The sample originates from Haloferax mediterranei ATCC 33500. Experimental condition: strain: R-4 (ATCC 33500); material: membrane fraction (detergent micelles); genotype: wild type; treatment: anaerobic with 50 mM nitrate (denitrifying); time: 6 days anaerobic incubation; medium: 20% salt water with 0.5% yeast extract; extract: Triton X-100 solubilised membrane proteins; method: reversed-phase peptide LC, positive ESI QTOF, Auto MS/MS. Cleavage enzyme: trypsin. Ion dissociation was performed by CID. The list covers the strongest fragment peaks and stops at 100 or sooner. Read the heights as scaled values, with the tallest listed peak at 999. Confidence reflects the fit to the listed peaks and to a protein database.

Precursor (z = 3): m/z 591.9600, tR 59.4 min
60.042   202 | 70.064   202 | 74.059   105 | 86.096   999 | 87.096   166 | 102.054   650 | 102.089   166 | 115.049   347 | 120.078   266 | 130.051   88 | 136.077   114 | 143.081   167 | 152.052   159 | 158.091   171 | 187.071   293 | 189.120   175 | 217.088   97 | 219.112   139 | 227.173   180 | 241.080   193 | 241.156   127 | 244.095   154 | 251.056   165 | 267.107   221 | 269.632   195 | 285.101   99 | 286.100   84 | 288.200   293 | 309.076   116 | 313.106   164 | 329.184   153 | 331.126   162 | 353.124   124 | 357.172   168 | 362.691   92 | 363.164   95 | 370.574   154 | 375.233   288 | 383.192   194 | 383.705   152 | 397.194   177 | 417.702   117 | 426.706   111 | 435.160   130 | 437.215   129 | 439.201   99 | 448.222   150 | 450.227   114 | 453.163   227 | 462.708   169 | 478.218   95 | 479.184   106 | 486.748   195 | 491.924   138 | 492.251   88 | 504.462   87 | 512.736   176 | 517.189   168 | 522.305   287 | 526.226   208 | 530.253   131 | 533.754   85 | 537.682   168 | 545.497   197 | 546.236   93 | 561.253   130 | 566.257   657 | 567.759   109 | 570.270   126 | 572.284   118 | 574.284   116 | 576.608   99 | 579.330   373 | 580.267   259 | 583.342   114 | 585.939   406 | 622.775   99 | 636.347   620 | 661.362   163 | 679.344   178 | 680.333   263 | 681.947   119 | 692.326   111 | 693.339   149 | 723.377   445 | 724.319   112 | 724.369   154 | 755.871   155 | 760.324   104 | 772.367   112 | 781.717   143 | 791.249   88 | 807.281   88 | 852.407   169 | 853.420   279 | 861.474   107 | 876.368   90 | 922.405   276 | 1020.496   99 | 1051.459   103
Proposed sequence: EHDALIGGEESGGFSIR
Confidence: 0.90
Mods: none
Theoretical neutral mass: 1772.8329 Da
Precursor mass error: +14.2 ppm
Explained intensity: 39%
Bond coverage: 11 of 16
Protein: Phosphoglucomutase (pmm, I3R131)
Location: 312-328
Measured neutral mass: 1772.858 Da
Order not fixed by the main ion series: E1-H2, D3-L5, I16-R17
Assigned peaks:
86.10	Imm-L/I
102.05	a1
120.08	Imm-F
158.09	y1-17
267.11	b2
288.20	y2
331.13	internal ESGG
357.17	internal IGGE
375.23	y3
397.19	b8^2
417.70	y8-18^2
426.71	y8^2
435.16	b4-18
437.22	internal HDAL
522.31	y4
566.26	b5
579.33	y5
585.94	parent-18^3
636.35	y6
679.34	b6
723.38	y7
852.41	y8
1051.46	b10